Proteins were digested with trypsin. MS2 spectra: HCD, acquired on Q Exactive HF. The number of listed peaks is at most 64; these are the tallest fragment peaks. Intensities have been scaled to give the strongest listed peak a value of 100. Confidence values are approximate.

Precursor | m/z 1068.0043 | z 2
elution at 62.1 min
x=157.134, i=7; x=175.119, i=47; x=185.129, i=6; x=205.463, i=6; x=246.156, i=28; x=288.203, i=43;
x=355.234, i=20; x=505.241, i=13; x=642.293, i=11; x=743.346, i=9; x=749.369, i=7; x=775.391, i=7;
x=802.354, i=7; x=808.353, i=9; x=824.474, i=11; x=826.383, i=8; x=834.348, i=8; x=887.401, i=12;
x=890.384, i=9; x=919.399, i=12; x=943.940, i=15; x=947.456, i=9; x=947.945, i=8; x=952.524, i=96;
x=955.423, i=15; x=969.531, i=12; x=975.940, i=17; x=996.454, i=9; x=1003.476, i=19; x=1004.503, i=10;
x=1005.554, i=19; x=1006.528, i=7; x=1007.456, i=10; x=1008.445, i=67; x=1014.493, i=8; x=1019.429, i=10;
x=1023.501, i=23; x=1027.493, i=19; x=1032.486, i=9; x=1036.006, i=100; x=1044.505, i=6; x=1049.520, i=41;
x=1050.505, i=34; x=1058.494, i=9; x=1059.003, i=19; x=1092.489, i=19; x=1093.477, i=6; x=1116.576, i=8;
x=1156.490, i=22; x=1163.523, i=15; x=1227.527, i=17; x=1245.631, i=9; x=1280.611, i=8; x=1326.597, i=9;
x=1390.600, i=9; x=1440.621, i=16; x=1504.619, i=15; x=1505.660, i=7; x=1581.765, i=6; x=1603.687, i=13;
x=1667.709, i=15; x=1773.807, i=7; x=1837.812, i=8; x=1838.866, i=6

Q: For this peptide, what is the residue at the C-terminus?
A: R, that is, arginine.

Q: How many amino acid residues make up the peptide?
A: Its length is 19 residues.

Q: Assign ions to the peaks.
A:
1036.006 prec-CH4SO++
175.119 y1
1156.490 y10
355.234 b4
1059.003 prec-H2O++
1092.489 y10-CH4SO
975.940 y17++
1227.527 y11
1163.523 y11-CH4SO
943.940 y17-CH4SO++
1667.709 y14
1504.619 y13
955.423 y9-CH4SO
505.241 y5
1603.687 y14-CH4SO
919.399 y16++
887.401 y16-CH4SO++
642.293 y6
1019.429 y9
1390.600 y12
1245.631 b11
743.346 y7
1032.486 y18++
890.384 y8
826.383 y8-CH4SO
834.348 y14++
1837.812 y16
1116.576 b10
157.134 a2
802.354 y14-CH4SO++
1773.807 y16-CH4SO
185.129 b2

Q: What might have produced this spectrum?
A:
- AIIGLYNYAHEM[+15.9949]THGASDR, probability 0.99

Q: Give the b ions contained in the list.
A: b2, b4, b10 and b11.

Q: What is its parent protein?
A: Nck-associated protein 1 (NCKAP1, Q9Y2A7), residues 155 to 173.

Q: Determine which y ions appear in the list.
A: y1, y5, y6, y7, y8, y9, y10, y11, y12, y13, y14, y16, y17 and y18.

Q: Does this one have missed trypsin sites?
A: It has none.